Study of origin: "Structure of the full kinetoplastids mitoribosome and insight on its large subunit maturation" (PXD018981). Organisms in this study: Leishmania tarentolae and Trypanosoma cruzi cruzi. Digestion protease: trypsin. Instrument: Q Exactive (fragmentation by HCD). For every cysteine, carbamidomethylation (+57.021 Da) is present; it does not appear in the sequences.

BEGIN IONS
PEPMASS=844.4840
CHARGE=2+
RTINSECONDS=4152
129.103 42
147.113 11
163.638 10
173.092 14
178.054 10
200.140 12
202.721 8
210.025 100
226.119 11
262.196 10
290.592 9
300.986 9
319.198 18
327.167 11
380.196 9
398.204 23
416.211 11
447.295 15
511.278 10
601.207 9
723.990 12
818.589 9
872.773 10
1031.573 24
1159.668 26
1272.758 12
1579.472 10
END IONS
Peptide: ATATALKDADIVAKATK, 0.90
Modifications: none | Chemical formula: C73H130N20O25 | Theoretical neutral mass: 1686.9516 Da | Share of listed intensity explained: 51% | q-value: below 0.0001 | Organism: Leishmania tarentolae | Order taken from the database: A1-T2, A3-A5, D8-A13, A15-T16
Peak assignments: 129.103: y1-H2O+ | 147.113: y1+ | 173.092: b2+ | 200.140: int(AK) | 226.119: b3-H2O+ | 319.198: y3+ | 327.167: b4-H2O+ | 398.204: b5-H2O+ | 416.211: b5+ | 447.295: y4+ | 1031.573: y10+ | 1159.668: y11+ | 1272.758: y12+